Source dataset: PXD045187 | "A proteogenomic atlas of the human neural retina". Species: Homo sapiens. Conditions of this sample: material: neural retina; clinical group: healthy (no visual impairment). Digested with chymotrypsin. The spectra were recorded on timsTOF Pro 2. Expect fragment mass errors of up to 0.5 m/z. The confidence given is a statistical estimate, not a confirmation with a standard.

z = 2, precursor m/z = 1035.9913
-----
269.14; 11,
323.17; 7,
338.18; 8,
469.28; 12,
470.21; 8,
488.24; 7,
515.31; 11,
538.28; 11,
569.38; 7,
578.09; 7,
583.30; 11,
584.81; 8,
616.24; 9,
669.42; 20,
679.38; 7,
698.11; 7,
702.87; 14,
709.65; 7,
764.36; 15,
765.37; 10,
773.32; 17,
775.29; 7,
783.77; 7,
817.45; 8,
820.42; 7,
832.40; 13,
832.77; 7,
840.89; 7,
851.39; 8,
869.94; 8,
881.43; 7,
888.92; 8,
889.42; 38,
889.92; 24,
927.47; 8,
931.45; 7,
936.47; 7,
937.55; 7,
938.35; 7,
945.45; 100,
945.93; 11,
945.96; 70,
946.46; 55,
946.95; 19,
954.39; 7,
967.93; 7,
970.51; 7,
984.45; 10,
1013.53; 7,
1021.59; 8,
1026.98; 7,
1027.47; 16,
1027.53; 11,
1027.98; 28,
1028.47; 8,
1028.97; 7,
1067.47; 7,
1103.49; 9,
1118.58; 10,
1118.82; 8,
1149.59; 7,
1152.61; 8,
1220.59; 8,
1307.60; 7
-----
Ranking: {"LQRITGDYLC[Carbamidomethyl]SPEENIY": "45%", "GLQRITGDYLCSPEENIY": "45%"}
Peak assignments, taking the likeliest candidate:
-----
269.14; 11 ?,
323.17; 7 ?,
338.18; 8 ?,
469.28; 12 ?,
470.21; 8 ?,
488.24; 7 ?,
515.31; 11 ?,
538.28; 11 y4,
569.38; 7 ?,
578.09; 7 ?,
583.30; 11 ?,
584.81; 8 ?,
616.24; 9 ?,
669.42; 20 b6,
679.38; 7 ?,
698.11; 7 ?,
702.87; 14 b12^2+,
709.65; 7 ?,
764.36; 15 y6,
765.37; 10 ?,
773.32; 17 ?,
775.29; 7 ?,
783.77; 7 ?,
817.45; 8 ?,
820.42; 7 ?,
832.40; 13 ?,
832.77; 7 ?,
840.89; 7 ?,
851.39; 8 y7,
869.94; 8 ?,
881.43; 7 ?,
888.92; 8 ?,
889.42; 38 ?,
889.92; 24 ?,
927.47; 8 ?,
931.45; 7 ?,
936.47; 7 ?,
937.55; 7 ?,
938.35; 7 ?,
945.45; 100 b16^2+,
945.93; 11 ?,
945.96; 70 ?,
946.46; 55 ?,
946.95; 19 ?,
954.39; 7 ?,
967.93; 7 ?,
970.51; 7 ?,
984.45; 10 ?,
1013.53; 7 ?,
1021.59; 8 ?,
1026.98; 7 parent-H2O^2+,
1027.47; 16 ?,
1027.53; 11 ?,
1027.98; 28 ?,
1028.47; 8 ?,
1028.97; 7 ?,
1067.47; 7 ?,
1103.49; 9 ?,
1118.58; 10 ?,
1118.82; 8 ?,
1149.59; 7 ?,
1152.61; 8 ?,
1220.59; 8 b10,
1307.60; 7 b11
-----